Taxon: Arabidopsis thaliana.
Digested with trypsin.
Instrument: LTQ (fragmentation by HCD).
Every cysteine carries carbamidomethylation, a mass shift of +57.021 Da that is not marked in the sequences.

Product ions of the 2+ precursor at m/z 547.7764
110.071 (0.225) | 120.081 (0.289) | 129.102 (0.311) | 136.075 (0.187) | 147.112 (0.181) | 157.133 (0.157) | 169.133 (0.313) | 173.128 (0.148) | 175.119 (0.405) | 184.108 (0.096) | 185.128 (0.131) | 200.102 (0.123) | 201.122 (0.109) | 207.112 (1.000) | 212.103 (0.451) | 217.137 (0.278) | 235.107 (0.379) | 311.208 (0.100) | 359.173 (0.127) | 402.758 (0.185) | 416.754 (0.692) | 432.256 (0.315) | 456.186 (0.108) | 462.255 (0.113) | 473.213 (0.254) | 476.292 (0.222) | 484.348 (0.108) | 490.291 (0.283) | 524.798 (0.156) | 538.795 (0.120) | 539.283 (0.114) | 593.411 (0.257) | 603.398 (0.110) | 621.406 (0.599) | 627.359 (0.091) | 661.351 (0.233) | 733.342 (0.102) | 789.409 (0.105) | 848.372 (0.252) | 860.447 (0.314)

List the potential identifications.
SFAQAQSLDK
Match probability: 0.99

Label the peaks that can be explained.
m/z 147.11: y1
m/z 462.26: y4
m/z 661.35: y6
m/z 789.41: y7
m/z 860.45: y8
m/z 235.11: b2
m/z 129.10: y1-H2O
m/z 207.11: a2
m/z 120.08: F immonium

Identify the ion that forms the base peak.
The signal at m/z 207.112 is annotated a2: the first 2 residues (SF), charge 1+, minus CO.

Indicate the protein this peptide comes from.
Adenylate kinase 5, chloroplastic (At5g35170, Q8VYL1), residues 169 to 178; the same sequence is also encoded elsewhere (other genes: 3).

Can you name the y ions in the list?
y1, y4, y6, y7 and y8.